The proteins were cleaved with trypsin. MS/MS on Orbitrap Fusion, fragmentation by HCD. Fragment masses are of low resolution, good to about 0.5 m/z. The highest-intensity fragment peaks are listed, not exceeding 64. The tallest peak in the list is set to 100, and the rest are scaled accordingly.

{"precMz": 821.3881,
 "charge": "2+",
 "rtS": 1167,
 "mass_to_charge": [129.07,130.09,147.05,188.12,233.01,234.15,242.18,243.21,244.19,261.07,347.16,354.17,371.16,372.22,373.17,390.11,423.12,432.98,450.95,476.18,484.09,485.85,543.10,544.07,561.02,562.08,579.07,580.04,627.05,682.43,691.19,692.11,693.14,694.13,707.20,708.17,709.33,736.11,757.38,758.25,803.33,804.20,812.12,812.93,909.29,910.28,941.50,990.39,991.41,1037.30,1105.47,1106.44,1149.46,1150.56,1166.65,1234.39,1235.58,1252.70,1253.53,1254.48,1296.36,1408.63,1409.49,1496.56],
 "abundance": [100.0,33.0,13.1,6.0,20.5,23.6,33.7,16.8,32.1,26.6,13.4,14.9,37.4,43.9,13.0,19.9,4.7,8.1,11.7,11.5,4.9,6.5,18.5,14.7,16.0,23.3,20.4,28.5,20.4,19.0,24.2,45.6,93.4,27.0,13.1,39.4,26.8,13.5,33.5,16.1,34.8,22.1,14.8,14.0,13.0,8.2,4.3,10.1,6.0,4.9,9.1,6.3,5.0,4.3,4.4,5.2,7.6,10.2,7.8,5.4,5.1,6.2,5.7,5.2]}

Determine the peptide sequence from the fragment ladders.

The 2+ precursor ion, m/z 821.3881, has neutral mass 1640.762 Da.

Take water plus a proton (19.018) as the start and read the y series from the C-terminus:
y1 147.05: +128.03 = K/Q
y2 234.15: +87.10 = S
y3 347.16: +113.01 = L/I
y4 476.18: +129.02 = E
y 990.39: +514.21 = unidentified residues
y 1105.47: +115.08 = D
y 1252.70: +147.23 = F
Final y -> MH+: 389.07 = unidentified residues

From a start of one proton (1.007), the b ions read from the N-terminal end:
b2 261.07: +260.06 = a gap that fits E + M, or F + L/I, or L/I + M(+15.99), or P + Y (order open)
b3 390.11: +129.04 = E
b 909.29: +519.18 = unidentified residues
b 1037.30: +128.01 = K/Q
b 1166.65: +129.35 = E
b 1408.63: +241.98 = a gap that fits E + L/I, or K/Q + N (order open)
Subtracting water and the last b ion from MH+: 215.13 = a gap that fits K/Q + S, or N + T (order open)

Joining the ladders at b 909.29 and y 990.39: 256.90 = a gap that fits A + W, or E + K/Q, or R + T (order open)

That gives <260.06>EFD<256.90>(K/Q)EELS(K/Q); these steps do not settle the rest. Leu and Ile weigh the same, so both are written L.

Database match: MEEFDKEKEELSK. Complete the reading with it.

Gap 260.06 -> ME (260.083)
Gap 256.90 -> KE (257.138)
Total: 1640.760 Da calculated, 1640.762 Da from the precursor.

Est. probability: 99%
Fragment matches: 129.07: y1-H2O | 147.05: y1 | 233.01: a2 | 234.15: y2 | 261.07: b2 | 347.16: y3 | 372.22: b3-H2O | 373.17: b3-H2O 13C | 390.11: b3 | 476.18: y4 | 627.05: y10^2 | 682.43: y11-H2O^2 | 691.19: y11^2 | 812.12: p-H2O^2 | 909.29: b7 | 910.28: b7 13C | 990.39: y8 | 991.41: y8 13C | 1037.30: b8 | 1105.47: y9 | 1106.44: y9 13C | 1149.46: b9-NH3 | 1150.56: b9-NH3 13C | 1166.65: b9 | 1235.58: y10-NH3 | 1252.70: y10 | 1253.53: y10 13C | 1408.63: b11 | 1409.49: b11 13C